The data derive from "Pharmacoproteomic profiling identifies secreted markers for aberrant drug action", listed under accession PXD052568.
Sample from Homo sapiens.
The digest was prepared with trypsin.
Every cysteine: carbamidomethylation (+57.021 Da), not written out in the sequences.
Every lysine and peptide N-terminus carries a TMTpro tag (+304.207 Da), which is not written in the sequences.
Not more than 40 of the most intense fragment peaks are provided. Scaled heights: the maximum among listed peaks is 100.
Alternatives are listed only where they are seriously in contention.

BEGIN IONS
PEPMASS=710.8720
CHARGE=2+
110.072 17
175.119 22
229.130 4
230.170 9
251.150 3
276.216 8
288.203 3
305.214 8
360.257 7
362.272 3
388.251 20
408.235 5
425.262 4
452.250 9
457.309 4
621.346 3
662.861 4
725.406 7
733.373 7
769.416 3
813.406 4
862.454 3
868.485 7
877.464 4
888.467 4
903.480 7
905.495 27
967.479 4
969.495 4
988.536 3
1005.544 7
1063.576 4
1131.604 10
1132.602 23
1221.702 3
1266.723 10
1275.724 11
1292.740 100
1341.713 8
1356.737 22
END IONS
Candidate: M[+15.9949]PM[+15.9949]SNVHLR - secure
Modified residues: oxidation on M1 and oxidation on M3; Matched intensity: 26%; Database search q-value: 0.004; Source protein: Aldehyde oxidase (AOX1, Q06278); Residues: 1065-1073; Neutral mass: 1419.729 Da
Fragment ions:
- imm H, 110.072
- y1, 175.119
- y2, 288.203
- whole tag, 305.214
- y3-NH3, 408.235
- y3, 425.262
- b1, 452.250
- y5-NH3, 621.346
- y6, 725.406
- y8-CH4SO, 905.495
- y8, 969.495